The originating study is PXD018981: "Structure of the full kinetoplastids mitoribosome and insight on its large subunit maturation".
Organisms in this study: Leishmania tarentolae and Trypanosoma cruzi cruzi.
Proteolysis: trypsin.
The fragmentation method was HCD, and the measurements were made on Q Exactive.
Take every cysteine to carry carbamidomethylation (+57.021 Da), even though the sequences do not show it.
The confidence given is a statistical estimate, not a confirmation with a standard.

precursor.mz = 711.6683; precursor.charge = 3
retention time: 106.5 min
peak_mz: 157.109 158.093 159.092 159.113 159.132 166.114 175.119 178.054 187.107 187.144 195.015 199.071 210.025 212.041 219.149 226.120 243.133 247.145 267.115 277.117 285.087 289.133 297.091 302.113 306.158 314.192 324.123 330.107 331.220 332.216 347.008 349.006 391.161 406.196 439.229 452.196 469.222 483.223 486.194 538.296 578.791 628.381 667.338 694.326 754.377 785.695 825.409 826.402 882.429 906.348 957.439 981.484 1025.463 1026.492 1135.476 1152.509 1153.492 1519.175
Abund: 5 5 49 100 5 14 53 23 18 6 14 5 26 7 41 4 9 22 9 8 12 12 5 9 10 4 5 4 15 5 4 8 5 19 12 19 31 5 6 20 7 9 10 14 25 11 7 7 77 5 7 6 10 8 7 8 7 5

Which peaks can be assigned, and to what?
157.109 → y1-H2O+
158.093 → y1-NH3+
175.119 → y1+
219.149 → a2+
247.145 → b2+
391.161 → int FEN
439.229 → y3+
538.296 → y4+
667.338 → y5+
754.377 → y6+
825.409 → y7+
882.429 → y8+
981.484 → y9+
1135.476 → b10-NH3+
1152.509 → b10+

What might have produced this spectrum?
FVFENTNENGVGASEVTYR - 99%